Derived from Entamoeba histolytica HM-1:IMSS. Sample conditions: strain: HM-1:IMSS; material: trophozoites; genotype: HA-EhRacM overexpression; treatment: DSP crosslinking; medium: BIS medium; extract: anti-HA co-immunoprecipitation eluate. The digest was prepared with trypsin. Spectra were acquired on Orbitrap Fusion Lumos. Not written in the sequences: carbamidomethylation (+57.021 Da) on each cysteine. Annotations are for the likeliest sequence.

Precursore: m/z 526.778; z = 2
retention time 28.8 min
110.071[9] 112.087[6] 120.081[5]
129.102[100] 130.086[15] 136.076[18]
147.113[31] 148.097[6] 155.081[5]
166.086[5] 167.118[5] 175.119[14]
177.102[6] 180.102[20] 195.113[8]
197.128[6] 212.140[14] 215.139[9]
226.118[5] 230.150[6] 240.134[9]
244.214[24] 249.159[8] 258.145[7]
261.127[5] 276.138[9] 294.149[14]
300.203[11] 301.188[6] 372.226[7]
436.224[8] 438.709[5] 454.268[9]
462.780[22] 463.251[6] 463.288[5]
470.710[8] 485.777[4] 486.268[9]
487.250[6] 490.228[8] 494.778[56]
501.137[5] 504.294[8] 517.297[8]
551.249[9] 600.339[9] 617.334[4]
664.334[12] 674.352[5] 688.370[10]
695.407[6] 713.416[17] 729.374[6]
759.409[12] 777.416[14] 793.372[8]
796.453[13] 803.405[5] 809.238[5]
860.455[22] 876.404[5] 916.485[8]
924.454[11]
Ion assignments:
- 129.102: y1-H2O
- 130.086: y1-NH3
- 147.113: y1
- 212.140: b2-CH4SO
- 230.150: y2-CH4SO
- 276.138: b2
- 294.149: y2
- 301.188: y3-CH4SO
- 372.226: y4-CH4SO
- 436.224: y4
- 487.250: y5-CH4SO
- 494.778: precursor-CH4SO++
- 551.249: y5
- 600.339: y6-CH4SO
- 617.334: b5
- 664.334: y6
- 688.370: b6
- 695.407: b7-CH4SO
- 713.416: y7-CH4SO
- 759.409: b7
- 777.416: y7
- 860.455: y8-CH4SO
- 924.454: y8
Peptide: KM(+15.99)LLDAAM(+15.99)K (99%)
Mods: oxidation on M2 and oxidation on M8
Calculated mass: 1051.5406 Da
Explained intensity: 53%
Cleavages seen: 8 of 8
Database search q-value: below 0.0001
From protein: Filopodin, putative (EHI_080740, C4M9P2)
Neutral mass: 1051.541 Da
Residues whose order the peaks leave open: none